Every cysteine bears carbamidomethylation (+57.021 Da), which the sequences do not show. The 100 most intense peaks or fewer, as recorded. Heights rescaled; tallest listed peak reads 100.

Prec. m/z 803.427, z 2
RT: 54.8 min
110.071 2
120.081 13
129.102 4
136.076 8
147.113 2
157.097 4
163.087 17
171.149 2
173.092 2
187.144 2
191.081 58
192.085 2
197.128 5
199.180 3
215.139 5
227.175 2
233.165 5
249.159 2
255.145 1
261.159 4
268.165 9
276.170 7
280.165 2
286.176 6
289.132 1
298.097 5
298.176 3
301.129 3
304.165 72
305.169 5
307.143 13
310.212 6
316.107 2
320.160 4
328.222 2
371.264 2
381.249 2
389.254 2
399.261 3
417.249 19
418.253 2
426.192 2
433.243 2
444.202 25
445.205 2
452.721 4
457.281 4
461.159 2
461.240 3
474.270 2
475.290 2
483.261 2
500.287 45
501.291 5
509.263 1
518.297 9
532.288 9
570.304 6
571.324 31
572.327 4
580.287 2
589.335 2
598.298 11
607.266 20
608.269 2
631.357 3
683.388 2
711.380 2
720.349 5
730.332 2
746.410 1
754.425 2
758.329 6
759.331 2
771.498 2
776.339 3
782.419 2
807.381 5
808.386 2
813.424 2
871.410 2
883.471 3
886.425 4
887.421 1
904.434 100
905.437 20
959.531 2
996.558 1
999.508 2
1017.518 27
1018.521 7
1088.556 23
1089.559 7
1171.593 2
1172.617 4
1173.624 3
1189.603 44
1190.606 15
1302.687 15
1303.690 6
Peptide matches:
  [Carbamyl]-FIITALPSIYHCK, probability 90%
Theoretical neutral mass: 1604.8385 Da
Cleavages seen: 12 of 12
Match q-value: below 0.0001
Source protein: Thioredoxin-related transmembrane protein 1 (Tmx1, Q8VBT0)
Taxon: Mus musculus
Residues the ladder does not order: none
Fragment ions:
mz,ion
110.071,imm H
120.081,imm F
129.102,y1-H2O
136.076,imm Y
147.113,y1
163.087,a1
173.092,TA internal
187.144,IT-CO internal
191.081,b1
192.085,b1 isotope
197.128,IT-H2O internal
199.180,II-CO internal
215.139,IT internal
227.175,II internal
268.165,ITA-H2O internal
276.170,a2
280.165,LPS-H2O internal
286.176,ITA internal
289.132,y2-H2O
298.097,HC internal
298.176,LPS internal
301.129,YH internal
304.165,b2
305.169,b2 isotope
307.143,y2
310.212,IIT-H2O internal
328.222,IIT internal
389.254,a3
399.261,IITA internal
417.249,b3
418.253,b3 isotope
426.192,y3-H2O
444.202,y3
445.205,y3 isotope
452.721,y7²⁺
461.159,YHC internal
461.240,PSIY internal
500.287,b4-H2O
501.291,b4-H2O isotope
509.263,y8²⁺
518.297,b4
571.324,b5-H2O
572.327,b5-H2O isotope
589.335,b5
598.298,PSIYH internal
607.266,y4
608.269,y4 isotope
720.349,y5
758.329,PSIYHC internal
759.331,PSIYHC internal isotope
807.381,y6
808.386,y6 isotope
886.425,y7-H2O
887.421,y7-H2O isotope
904.434,y7
905.437,y7 isotope
999.508,y8-H2O
1017.518,y8
1018.521,y8 isotope
1088.556,y9
1089.559,y9 isotope
1171.593,y10-H2O
1189.603,y10
1190.606,y10 isotope
1302.687,y11
1303.690,y11 isotope

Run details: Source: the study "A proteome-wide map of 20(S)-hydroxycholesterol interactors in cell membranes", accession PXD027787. Origin (species): Mus musculus. The proteins were cleaved with trypsin. Which fragmentation method? HCD.